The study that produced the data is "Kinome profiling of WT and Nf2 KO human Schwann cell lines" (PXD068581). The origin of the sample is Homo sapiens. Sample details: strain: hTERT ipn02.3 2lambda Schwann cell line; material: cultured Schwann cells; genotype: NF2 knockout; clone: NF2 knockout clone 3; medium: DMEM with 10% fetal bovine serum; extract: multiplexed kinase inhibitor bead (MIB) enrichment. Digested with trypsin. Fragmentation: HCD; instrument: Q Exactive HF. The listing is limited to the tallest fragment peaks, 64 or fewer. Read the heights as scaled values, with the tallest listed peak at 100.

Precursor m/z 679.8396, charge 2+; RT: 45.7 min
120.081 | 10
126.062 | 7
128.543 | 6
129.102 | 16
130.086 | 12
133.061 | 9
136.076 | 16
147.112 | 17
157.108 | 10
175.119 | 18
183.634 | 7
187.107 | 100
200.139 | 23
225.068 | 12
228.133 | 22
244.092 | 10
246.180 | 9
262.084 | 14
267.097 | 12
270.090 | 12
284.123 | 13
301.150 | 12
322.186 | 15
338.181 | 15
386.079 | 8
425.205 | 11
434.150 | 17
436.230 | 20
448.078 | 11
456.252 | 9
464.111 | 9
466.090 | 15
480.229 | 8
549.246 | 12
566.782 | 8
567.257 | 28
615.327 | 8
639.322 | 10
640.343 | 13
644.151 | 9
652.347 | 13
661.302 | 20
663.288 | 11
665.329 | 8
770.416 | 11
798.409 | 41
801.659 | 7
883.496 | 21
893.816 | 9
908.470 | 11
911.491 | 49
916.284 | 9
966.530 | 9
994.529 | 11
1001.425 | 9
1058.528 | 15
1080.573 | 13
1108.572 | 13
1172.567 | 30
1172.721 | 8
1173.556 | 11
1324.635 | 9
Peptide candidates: {"RPISADSAIM(+15.99)NPA": 0.80}
Assignments:
y2	187.11
y3-NH3	284.12
y3	301.15
b9++	456.25
b6	640.34
a8	770.42
b8	798.41
a9	883.50
b9	911.49
b10-CH4SO	994.53
b10	1058.53
b11-CH4SO	1108.57
b11	1172.57